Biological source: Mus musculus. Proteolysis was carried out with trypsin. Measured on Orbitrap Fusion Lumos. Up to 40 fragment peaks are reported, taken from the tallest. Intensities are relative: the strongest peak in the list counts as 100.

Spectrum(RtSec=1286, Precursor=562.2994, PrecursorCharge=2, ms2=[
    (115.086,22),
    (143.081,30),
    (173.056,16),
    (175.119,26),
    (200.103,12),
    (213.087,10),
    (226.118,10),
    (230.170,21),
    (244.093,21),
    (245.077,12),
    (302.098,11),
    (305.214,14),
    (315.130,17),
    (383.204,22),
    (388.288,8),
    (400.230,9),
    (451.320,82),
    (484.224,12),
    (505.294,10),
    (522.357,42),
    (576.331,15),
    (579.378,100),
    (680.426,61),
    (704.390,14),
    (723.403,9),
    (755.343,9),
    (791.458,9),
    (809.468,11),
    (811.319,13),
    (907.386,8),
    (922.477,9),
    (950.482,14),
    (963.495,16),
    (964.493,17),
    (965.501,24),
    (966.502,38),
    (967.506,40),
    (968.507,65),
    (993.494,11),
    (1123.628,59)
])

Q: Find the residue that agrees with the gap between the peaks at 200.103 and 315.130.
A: gap=115.027; residue=aspartate (D); residue mass=115.027

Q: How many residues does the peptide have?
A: 9 residues.

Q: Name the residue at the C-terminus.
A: Lysine, K.

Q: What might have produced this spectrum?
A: AAGDETGAK[TMTpro] (0.99)

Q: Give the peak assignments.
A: y(3) (579.38); y(1) (451.32); y(4) (680.43); y(2) (522.36); b(2) (143.08); a(2) (115.09); internal-AGD (244.09); y(7)-NH3 (964.49); b(4) (315.13); internal-GD (173.06); tag ion (305.21); internal-DE (245.08); b(3) (200.10); y(5) (809.47); internal-GDE (302.10); y(5)-H2O (791.46)

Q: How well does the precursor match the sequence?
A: The m/z calculates to 562.2994, so the error is +0.1 ppm.

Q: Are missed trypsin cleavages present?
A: There are none.